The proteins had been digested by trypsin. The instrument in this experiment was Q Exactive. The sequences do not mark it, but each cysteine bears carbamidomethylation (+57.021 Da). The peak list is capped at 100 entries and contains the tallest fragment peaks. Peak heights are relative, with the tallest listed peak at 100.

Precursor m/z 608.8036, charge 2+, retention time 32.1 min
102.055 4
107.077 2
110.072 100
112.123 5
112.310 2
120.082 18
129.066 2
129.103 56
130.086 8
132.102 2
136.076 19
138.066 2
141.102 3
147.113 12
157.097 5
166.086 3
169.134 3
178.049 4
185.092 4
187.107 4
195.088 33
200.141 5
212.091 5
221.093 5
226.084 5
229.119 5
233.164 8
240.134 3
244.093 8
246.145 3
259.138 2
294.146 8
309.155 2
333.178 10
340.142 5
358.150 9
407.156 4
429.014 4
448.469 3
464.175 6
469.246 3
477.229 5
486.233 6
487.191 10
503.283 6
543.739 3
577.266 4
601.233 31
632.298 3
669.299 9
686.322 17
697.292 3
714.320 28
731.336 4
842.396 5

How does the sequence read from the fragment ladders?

The precursor is at m/z 608.8036, its charge is 2+, and its neutral mass is 1215.593 Da.

The y series is read from the C-terminus and starts from water plus a proton (19.018):
y1 132.102: +113.084 = L/I
y2 246.145: +114.043 = N
y4 503.283: +257.138 = perhaps E + K, or R + T (order unknown)
How far from the last y ion to MH+? 713.32 = unidentified residues

b series, N-terminal residue first, counted from a proton (1.007):
b2 195.088: +194.081 = perhaps G + H (order unknown)
b3 358.150: +163.062 = Y
b4 487.191: +129.041 = E
b5 601.233: +114.042 = N
b6 714.320: +113.087 = L/I

Partial sequence: {194.081}YENL{257.138}NL. L stands for leucine or isoleucine, which have the same mass.

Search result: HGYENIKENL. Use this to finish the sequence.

194.081: HG, 194.080 by calculation
257.138: KE, 257.138 by calculation
The whole peptide comes to 1215.588 Da, against 1215.593 measured.

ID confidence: firm, 99%
Peak labels: imm(E) (102.055); imm(H) (110.072); y1 (132.102); imm(Y) (136.076); b2 (195.088); GY internal (221.093); EN-H2O internal (226.084); y2-NH3 (229.119); EN internal (244.093); y2 (246.145); b3-H2O (340.142); b3 (358.150); YEN internal (407.156); GYEN internal (464.175); b8-H2O++ (477.229); b8++ (486.233); b4 (487.191); y4 (503.283); b5 (601.233); a6 (686.322); b6-NH3 (697.292); b6 (714.320)